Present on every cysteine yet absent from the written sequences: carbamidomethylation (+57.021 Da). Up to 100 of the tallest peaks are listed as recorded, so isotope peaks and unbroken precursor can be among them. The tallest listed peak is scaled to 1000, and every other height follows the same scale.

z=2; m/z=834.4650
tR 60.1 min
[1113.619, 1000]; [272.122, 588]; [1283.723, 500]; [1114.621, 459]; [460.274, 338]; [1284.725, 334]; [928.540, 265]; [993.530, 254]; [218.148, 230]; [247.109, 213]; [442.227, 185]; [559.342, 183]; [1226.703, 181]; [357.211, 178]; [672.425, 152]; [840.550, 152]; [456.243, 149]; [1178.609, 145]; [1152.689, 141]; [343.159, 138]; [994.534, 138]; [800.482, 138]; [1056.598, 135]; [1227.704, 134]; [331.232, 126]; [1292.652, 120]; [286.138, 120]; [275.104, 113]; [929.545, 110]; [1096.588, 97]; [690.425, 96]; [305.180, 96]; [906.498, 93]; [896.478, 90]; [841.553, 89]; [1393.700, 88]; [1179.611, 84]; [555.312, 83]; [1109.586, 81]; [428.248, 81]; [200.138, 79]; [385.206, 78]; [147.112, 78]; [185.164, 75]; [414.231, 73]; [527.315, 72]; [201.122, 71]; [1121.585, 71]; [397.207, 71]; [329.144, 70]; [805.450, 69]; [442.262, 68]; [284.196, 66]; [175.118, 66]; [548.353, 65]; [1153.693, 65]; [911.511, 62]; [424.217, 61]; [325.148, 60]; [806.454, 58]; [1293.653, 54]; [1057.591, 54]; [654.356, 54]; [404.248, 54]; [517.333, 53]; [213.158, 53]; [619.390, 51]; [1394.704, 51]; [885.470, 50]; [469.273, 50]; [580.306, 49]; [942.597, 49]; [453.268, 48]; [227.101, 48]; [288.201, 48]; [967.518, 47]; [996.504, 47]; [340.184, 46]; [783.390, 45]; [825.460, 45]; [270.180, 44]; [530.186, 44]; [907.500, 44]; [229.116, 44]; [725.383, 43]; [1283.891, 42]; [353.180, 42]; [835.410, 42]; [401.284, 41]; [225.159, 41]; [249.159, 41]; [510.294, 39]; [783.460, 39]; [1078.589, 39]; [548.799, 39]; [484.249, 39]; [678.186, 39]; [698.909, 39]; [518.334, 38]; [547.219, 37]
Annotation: 147.112 [y1+] | 185.164 [internal LV-CO] | 200.138 [y2-H2O+] | 201.122 [y2-NH3+] | 213.158 [internal LV] | 218.148 [y2+] | 229.116 [internal DL] | 272.122 [b3+] | 284.196 [internal LGL] | 286.138 [internal GDL] | 331.232 [y3+] | 343.159 [internal GDLG] | 357.211 [a4+] | 385.206 [b4+] | 414.231 [a5+] | 424.217 [b5-H2O+] | 442.227 [b5+] | 442.262 [y4-H2O+] | 460.274 [y4+] | 469.273 [internal QQLV] | 527.315 [a6+] | 548.799 [y10-NH3++] | 555.312 [b6+] | 559.342 [y5+] | 672.425 [y6+] | 698.909 [y13++] | 783.460 [y7-NH3+] | 800.482 [y7+] | 825.460 [prec-H2O++] | 911.511 [y8-NH3+] | 928.540 [y8+] | 929.545 [y8+ iso1] | 996.504 [b10+] | 1056.598 [y9+] | 1096.588 [y10-NH3+] | 1109.586 [b11+] | 1113.619 [y10+] | 1114.621 [y10+ iso1] | 1226.703 [y11+] | 1227.704 [y11+ iso1] | 1283.723 [y12+] | 1284.725 [y12+ iso1]
Sequences that fit:
1. VGDLGLGQQQLVEIAK (99%)
PTMs: none | Formula: C73H126N20O24 | Calculated mass: 1666.9254 Da | Mass error: -6.0 ppm

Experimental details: The proteins had been digested by trypsin. The spectra come from Orbitrap Fusion Lumos, and fragmentation was by HCD.